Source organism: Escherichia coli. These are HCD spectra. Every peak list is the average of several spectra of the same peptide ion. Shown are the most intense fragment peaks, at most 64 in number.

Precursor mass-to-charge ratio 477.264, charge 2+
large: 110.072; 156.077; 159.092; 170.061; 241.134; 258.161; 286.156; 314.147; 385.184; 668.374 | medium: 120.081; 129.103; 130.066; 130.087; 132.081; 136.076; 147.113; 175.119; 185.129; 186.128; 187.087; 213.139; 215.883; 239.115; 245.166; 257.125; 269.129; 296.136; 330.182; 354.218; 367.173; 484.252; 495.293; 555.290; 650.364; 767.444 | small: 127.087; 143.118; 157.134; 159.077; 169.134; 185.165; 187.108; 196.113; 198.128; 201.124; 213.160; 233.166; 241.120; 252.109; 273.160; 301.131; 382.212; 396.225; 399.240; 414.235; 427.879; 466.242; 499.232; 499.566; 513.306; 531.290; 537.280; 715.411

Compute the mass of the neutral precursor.
Applying (m/z − 1.00728) × 2 yields 952.513 Da.

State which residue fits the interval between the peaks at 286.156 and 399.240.
Subtraction gives 113.084, which matches the residue mass of leucine or isoleucine (L/I) (113.084).

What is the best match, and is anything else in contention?
WVLAVAGTH [99%]

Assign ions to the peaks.
156.08 y1, 257.13 y2, 314.15 y3, 385.18 y4, 484.25 y5, 555.29 y6, 668.37 y7, 767.44 y8, 286.16 b2, 399.24 b3, 239.12 y2-H2O, 296.14 y3-H2O, 367.17 y4-H2O, 466.24 y5-H2O, 537.28 y6-H2O, 650.36 y7-H2O, 258.16 a2, 157.13 int(LA-CO), 159.08 int(GT), 185.13 int(LA), 185.17 int(VL-CO), 213.16 int(VL), 110.07 Imm-H, 159.09 Imm-W

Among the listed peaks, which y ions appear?
y1, y2, y3, y4, y5, y6, y7 and y8.

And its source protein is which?
UDP-N-acetylmuramate--L-alanyl-gamma-D-glutamyl-meso-2,6-diaminoheptandioate ligase (mpl, P37773), residues 104 to 112.

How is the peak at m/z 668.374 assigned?
The ion y7 gives the peak at m/z 668.374; it corresponds to the last 7 residues (LAVAGTH), charge 1+.